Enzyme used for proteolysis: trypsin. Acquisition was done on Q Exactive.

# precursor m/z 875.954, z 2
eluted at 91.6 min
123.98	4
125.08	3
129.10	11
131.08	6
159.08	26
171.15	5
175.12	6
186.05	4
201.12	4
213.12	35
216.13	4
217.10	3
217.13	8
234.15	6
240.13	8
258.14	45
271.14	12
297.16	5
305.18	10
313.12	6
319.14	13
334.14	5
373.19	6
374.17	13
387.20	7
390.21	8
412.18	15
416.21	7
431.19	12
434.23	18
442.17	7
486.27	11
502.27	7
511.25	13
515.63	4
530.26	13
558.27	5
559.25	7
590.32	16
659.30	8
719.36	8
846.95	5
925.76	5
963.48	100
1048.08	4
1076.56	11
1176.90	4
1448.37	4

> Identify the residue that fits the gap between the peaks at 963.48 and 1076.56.
The spacing of 113.08 matches leucine or isoleucine (L/I), whose residue mass is 113.08.

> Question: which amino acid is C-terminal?
Residue: lysine (K).

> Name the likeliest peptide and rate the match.
SAVVGNFIPFEGVEASK
P(correct): 0.99

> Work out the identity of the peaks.
234.15: y2, 305.18: y3, 434.23: y4, 590.32: y6, 719.36: y7, 963.48: y9, 1076.56: y10, 159.08: b2, 258.14: b3, 129.10: y1-H2O, 216.13: y2-H2O, 416.21: y4-H2O, 240.13: b3-H2O, 511.25: b6-NH3, 131.08: a2, 271.14: int VGN, 319.14: int GNF, 334.14: int FEG, 374.17: int PFE, 431.19: int PFEG, 530.26: int PFEGV, 659.30: int PFEGVE

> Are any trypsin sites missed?
The peptide contains none.